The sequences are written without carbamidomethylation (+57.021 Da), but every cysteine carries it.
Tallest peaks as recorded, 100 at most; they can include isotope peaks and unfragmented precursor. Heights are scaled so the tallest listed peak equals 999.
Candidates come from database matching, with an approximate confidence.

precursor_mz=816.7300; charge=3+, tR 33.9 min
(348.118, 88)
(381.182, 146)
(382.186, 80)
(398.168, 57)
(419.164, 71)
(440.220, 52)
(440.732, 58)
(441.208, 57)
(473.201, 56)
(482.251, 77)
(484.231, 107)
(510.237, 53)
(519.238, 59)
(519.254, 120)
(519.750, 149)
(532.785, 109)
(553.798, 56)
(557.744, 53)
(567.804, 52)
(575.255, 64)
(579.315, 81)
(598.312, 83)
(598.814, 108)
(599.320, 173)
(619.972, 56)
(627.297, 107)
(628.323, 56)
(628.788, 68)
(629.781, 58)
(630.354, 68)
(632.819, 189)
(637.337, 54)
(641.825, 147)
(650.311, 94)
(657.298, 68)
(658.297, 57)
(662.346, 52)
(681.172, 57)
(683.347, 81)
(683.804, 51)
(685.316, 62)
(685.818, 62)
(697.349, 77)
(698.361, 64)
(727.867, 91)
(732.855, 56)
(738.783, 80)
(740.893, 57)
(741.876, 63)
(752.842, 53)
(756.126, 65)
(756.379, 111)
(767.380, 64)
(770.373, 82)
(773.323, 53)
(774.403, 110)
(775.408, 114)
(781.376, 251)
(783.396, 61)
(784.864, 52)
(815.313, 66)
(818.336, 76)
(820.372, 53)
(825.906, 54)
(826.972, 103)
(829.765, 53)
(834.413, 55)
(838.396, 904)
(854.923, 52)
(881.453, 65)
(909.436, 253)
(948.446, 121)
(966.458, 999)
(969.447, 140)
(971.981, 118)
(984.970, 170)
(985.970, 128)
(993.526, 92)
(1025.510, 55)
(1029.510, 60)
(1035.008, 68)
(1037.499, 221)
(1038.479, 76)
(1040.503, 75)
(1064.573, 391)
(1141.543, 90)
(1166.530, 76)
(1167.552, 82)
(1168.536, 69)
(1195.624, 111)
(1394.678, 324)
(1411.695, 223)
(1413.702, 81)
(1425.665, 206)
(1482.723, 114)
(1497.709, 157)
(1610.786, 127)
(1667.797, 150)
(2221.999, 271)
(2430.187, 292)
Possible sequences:
#1 LISGEHVGSLAMSEAGAGSDVVSM[+15.9949]K 99%
Modified residues: oxidation on M24; Theoretical neutral mass: 2447.1672 Da; Backbone bonds with an ion: 15 of 24; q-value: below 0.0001; Protein: Isovaleryl-CoA dehydrogenase, mitochondrial (CCNA_02254, A0A0H3C9D3); Location: 122-146
Peak annotations: 966.458 = y10, 838.396 = y8, 1064.573 = b11, 2221.999 = y23, 909.436 = y9, 781.376 = y7, 1411.695 = b14, 1037.499 = y11, 632.819 = b13-H2O++, 984.970 = b21++, 1667.797 = b18, 641.825 = b13++, 381.182 = y3, 1610.786 = b17, 948.446 = y10-H2O, 519.254 = y11++, 775.408 = b8-H2O, 1482.723 = b15, 1195.624 = b12, 774.403 = y8-CH4SO, 532.785 = b11++, 598.814 = b12++ 13C, 627.297 = y13++, 993.526 = b10, 598.312 = b12++, 770.373 = b16++, 579.315 = y5, 382.186 = y3 13C, 482.251 = b5-H2O, 697.349 = b14-H2O++, 1166.530 = y12, 575.255 = y12-NH3++, 741.876 = b15++, 440.732 = b9++, 732.855 = b15-H2O++, 834.413 = b18++, 1025.510 = b22-H2O++, 637.337 = b6, 510.237 = y11-H2O++, 820.372 = y8-H2O, 784.864 = y16++, 683.804 = y14-H2O++

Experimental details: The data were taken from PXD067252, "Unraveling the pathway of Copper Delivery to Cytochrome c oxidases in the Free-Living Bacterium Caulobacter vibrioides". Material from Caulobacter vibrioides NA1000 was analysed. The sample: strain: NA1000; material: whole cells. Digestion enzyme: trypsin. The data come from timsTOF Pro.